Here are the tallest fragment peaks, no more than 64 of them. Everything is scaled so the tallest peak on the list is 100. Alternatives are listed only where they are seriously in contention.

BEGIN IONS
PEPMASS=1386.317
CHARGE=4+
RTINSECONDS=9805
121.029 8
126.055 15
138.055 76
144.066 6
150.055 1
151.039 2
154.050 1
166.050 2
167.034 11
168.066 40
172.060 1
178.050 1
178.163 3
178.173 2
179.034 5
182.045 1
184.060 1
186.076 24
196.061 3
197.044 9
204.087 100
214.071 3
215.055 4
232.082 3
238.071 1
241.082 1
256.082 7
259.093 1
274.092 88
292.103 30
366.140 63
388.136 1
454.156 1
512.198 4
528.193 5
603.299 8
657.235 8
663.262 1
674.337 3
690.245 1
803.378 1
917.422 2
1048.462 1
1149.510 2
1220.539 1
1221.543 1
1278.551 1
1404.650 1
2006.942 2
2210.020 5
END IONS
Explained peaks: 204.09 -> HexNAc | 274.09 -> NeuAc-H2O | 138.06 -> HexNAc fragment | 366.14 -> HexHexNAc | 168.07 -> HexNAc-2H2O | 292.10 -> NeuAc | 186.08 -> HexNAc-H2O | 603.30 -> y5 | 657.24 -> HexHexNAcNeuAc | 144.07 -> HexNAc fragment | 2210.02 -> Y1 | 528.19 -> Hex2HexNAc | 512.20 -> HexHexNAcFuc | 674.34 -> y6 | 2006.94 -> Y0 | 1149.51 -> y10 | 917.42 -> y8 | 1048.46 -> y9 | 241.08 -> EE-H2O internal | 1404.65 -> b13 | 1278.55 -> y11 | 803.38 -> y7 | 259.09 -> EE internal
Best candidate: AVISMLNETMNEAPEETK, glycosylated (about 3535 Da of glycan, composition uncertain)
How sure: strong, 90%
Measured neutral mass: 5541.239 Da

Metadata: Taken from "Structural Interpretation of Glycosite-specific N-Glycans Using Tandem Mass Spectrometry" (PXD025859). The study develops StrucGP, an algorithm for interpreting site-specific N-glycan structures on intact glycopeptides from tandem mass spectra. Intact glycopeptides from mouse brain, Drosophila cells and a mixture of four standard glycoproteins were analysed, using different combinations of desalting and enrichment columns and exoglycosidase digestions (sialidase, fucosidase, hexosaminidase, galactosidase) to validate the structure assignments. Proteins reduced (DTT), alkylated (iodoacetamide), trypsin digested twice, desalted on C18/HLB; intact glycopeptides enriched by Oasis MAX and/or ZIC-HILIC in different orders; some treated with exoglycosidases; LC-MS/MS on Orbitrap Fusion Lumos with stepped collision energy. The sample: organism: Mus musculus; material: brain; treatment: untreated; extract: C18 desalting, MAX then HILIC glycopeptide enrichment. Peptides were produced with trypsin as the protease. The instrument in this experiment was Orbitrap Fusion Lumos; ions were fragmented by HCD.